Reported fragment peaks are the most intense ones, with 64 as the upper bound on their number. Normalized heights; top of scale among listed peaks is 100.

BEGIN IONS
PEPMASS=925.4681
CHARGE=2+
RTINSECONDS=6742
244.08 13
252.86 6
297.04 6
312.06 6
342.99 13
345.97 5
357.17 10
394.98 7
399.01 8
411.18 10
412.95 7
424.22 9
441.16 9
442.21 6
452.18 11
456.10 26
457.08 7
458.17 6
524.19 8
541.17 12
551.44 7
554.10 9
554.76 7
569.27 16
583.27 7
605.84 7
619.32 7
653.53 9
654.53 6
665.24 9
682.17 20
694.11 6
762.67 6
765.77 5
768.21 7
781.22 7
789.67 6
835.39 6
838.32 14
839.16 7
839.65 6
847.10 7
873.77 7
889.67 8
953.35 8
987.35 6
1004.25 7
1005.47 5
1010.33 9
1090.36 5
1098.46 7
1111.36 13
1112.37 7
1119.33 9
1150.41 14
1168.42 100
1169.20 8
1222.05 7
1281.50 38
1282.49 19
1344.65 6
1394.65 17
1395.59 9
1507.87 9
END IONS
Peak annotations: 297.04 = y_2 +DY, 554.10 = y_4 +RT, 682.17 = y_5 +Q, 781.22 = y_6 +V, 838.32 = y_7 +G, 953.35 = y_8 +D, 1010.33 = y_9 +G, 1111.36 = y_10 +T, 1168.42 = y_11 +G, 1281.50 = y_12 +L, 1394.65 = y_13 +L, 244.08 = b_3 +GAD, 342.99 = b_4 +V, 456.10 = b_5 +L, 569.27 = b_6 +L, 541.17 = a_6, 665.24 = y_5-NH3 or b_7-NH3, 1150.41 = y_11-H2O or b_13-H2O, 457.08 = b_5 isotope, 839.16 = y_7 isotope, 1112.37 = y_10 isotope, 1282.49 = y_12 isotope, 1395.59 = y_13 isotope
Call: GADVLLLGTGDGVQRTDY
ID confidence: 0.99
Matched intensity: 57%
Bond coverage: 13 of 17
Observed mass: 1848.922 Da

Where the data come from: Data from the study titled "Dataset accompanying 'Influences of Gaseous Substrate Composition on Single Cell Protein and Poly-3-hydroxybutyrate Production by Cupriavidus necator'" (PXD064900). Organism: Cupriavidus necator H16. Cell lysis and trypsin digestion by pressure cycling; nanoLC 240 min on Ultimate 3000 with Orbitrap Fusion Lumos, data-dependent OT-IT acquisition; label-free quantification in Proteome Discoverer. Conditions of this sample: strain: H16 (ATCC 17699); material: cell pellet; medium: defined minimal medium DSM 55 modified. Proteolysis was carried out with trypsin. Acquisition instrument: Orbitrap Fusion Lumos. MS2 resolution: low (0.5 m/z tolerance).